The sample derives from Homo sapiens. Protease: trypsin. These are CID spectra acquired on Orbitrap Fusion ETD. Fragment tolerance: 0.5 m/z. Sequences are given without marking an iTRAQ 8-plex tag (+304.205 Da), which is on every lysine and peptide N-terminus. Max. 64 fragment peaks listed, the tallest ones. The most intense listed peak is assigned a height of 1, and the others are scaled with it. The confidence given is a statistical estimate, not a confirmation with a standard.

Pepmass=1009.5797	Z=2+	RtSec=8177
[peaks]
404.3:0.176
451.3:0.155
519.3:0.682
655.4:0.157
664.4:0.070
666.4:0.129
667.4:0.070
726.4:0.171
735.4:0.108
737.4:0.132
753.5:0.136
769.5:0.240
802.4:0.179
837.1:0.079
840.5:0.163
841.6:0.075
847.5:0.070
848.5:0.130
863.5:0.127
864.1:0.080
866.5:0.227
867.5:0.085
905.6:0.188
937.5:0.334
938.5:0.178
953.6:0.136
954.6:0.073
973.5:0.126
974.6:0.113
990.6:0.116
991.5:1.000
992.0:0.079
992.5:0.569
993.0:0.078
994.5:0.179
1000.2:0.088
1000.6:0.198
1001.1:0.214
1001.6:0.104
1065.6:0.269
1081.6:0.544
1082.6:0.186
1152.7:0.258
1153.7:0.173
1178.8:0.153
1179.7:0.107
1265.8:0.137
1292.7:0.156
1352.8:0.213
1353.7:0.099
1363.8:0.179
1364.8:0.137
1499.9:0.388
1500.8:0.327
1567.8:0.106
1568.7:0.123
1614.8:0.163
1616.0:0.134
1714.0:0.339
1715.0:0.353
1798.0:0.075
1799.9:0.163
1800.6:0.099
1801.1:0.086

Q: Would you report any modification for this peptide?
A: None to report.

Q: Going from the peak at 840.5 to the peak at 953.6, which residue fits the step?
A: They sit 113.1 apart, and that matches leucine or isoleucine (L/I) (residue mass 113.1).

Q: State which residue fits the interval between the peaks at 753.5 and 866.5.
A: The distance between the peaks is 113.0, which fits the residue mass of leucine or isoleucine (L/I), 113.1.

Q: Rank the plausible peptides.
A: VDFSLAGALNAGFK 0.99

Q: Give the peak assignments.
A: 519.3 -> b2, 1081.6 -> y8, 1499.9 -> y12, 937.5 -> b6, 1500.8 -> y12 13C, 1065.6 -> b8, 1152.7 -> y9, 866.5 -> b5, 1352.8 -> y11, 1000.6 -> precursor-H2O++, 1082.6 -> y8 13C, 994.5 -> b7, 1363.8 -> b11, 938.5 -> b6 13C, 404.3 -> b1, 1153.7 -> y9 13C, 726.4 -> y4, 1614.8 -> y13, 840.5 -> y5, 655.4 -> y3, 1292.7 -> b10, 451.3 -> y1, 1178.8 -> b9, 1265.8 -> y10, 1364.8 -> b11 13C, 753.5 -> b4, 953.6 -> y6, 1616.0 -> y13 13C, 848.5 -> b5-H2O, 666.4 -> b3, 1568.7 -> b13 13C, 735.4 -> b4-H2O, 1179.7 -> b9 13C, 1567.8 -> b13, 1353.7 -> y11 13C, 867.5 -> b5 13C, 841.6 -> y5 13C, 954.6 -> y6 13C, 667.4 -> b3 13C